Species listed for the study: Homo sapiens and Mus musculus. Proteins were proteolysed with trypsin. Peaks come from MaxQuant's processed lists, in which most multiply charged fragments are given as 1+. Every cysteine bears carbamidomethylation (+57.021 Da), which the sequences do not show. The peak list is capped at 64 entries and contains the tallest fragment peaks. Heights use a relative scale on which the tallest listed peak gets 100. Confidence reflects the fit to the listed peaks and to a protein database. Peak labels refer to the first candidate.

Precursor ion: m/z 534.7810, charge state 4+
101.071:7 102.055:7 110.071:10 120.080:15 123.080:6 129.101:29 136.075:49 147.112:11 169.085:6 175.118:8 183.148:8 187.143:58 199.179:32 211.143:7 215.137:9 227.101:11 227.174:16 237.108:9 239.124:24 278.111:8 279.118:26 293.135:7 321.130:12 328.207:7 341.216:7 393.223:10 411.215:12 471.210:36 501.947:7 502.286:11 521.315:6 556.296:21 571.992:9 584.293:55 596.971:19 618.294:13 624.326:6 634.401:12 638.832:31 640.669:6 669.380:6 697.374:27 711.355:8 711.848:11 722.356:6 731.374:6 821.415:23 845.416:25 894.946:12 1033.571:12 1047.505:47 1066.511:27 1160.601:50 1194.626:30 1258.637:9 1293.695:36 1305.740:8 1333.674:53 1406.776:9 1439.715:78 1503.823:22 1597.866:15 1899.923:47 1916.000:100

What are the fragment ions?
1439.715 = y12 | 584.293 = b5 | 136.075 = imm(Y) | 471.210 = b4 | 638.832 = y11++ | 697.374 = b6 | 556.296 = a5 | 120.080 = imm(F) | 634.401 = y5 | 1033.571 = y9 | 711.848 = y12-NH3++ | 227.101 = b4-H2O++ | 393.223 = y3 | 1258.637 = y11-H2O | 711.355 = y12-H2O++ | 175.118 = y1 | 102.055 = imm(E) | 521.315 = y4 | 669.380 = a6

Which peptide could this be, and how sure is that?
1. RGPCIIYNEDNGIIKAFR: high